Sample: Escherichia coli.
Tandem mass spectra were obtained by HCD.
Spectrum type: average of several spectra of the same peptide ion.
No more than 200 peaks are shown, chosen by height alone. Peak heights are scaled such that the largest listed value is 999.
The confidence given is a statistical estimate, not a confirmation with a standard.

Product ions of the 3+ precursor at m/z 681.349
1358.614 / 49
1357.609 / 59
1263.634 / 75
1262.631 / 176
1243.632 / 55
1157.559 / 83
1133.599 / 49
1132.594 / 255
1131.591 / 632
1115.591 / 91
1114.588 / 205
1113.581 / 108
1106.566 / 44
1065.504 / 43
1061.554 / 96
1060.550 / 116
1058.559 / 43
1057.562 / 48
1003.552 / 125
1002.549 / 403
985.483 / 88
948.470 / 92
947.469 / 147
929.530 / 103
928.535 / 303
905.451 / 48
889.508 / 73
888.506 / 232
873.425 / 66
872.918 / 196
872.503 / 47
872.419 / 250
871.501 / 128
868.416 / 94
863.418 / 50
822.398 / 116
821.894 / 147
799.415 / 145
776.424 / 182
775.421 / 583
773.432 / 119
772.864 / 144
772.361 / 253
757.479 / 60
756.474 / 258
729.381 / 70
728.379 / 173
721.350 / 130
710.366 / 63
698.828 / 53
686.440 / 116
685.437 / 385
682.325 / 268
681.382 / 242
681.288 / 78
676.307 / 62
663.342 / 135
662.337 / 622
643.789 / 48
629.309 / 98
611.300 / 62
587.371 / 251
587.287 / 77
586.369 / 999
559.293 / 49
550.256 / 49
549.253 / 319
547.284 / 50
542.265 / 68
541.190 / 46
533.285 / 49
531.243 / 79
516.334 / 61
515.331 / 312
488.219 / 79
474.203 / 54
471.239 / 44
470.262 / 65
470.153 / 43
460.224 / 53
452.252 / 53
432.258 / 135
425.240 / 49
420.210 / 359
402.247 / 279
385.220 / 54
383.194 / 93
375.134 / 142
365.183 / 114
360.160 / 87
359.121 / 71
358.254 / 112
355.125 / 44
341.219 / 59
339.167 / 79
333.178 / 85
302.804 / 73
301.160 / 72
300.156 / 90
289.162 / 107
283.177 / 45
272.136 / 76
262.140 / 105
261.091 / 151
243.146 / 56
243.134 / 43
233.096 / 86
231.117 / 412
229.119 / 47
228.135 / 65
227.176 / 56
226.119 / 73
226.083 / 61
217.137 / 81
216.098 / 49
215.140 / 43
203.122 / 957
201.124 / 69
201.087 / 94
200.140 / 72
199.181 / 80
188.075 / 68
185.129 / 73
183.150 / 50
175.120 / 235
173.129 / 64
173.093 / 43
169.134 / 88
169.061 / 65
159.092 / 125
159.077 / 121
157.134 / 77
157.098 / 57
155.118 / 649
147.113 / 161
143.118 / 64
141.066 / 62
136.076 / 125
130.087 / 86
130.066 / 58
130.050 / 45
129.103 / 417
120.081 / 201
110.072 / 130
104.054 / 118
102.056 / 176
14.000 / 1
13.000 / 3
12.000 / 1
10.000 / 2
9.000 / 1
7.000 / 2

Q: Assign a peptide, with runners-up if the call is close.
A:
- KNPMGTVAEGEGDAVAILNR (prob. 99%)

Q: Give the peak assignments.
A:
Imm-E: 102.056
Imm-M: 104.054
y1: 175.120
b2-NH3: 226.119
b2: 243.146
y2-NH3: 272.136
y2: 289.162
internal VAE: 300.156
internal ILN: 341.219
internal GEGD: 359.121
y3-NH3: 385.220
y3: 402.247
b4: 471.239
y4: 515.331
y4 isotope: 516.334
b11-NH3++: 549.253
y5: 586.369
y5 isotope: 587.371
b6-H2O: 611.300
b6: 629.309
b13++: 643.789
y6: 685.437
y6 isotope: 686.440
b7-H2O: 710.366
b7: 728.379
b7 isotope: 729.381
y7: 756.474
y7 isotope: 757.479
b8: 799.415
y8: 871.501
y8 isotope: 872.503
b10: 985.483
y10: 1057.562
y10 isotope: 1058.559
y11: 1114.588
y11 isotope: 1115.591
y12: 1243.632
b14: 1357.609
b14 isotope: 1358.614

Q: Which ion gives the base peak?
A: That's y5 at m/z 586.369, in other words the last 5 residues (AILNR), charge 1+.

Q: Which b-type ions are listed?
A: b2, b4, b6, b7, b8, b10, b13 and b14.

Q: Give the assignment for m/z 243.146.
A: Ion b2 is the peak at m/z 243.146: the first 2 residues (KN), charge 1+.